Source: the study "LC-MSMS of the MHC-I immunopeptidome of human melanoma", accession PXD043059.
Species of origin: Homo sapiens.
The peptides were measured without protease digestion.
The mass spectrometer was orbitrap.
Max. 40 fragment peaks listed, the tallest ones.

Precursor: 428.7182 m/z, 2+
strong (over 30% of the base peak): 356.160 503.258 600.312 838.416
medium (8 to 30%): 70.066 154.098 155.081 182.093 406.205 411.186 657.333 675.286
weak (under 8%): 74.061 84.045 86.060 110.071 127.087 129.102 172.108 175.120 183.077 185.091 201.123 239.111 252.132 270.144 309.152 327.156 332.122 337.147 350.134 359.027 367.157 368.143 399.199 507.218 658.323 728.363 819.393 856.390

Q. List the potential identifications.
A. QAGPPGSSR
Confidence in the match: almost certain
Lower-ranked matches: none

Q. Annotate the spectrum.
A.
ion	m/z
immonium P	70.066
immonium Q-NH3	84.045
a2+	172.108
y1+	175.120
b2-H2O+	182.093
b2-NH3+	183.077
b3-H2O+	239.111
y5++	252.132
b4-NH3+	337.147
y4+	406.205
y5+	503.258
y6+	600.312
y7+	657.333
y8+	728.363

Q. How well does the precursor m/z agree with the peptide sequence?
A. Computed m/z 428.7172, giving +2.3 ppm error.

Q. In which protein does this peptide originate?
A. Forkhead box protein J2 (FOXJ2, Q9P0K8), residues 32 to 40.

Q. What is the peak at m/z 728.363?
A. m/z 728.363 is identified as y8+, representing the last 8 residues (AGPPGSSR), charge 1+.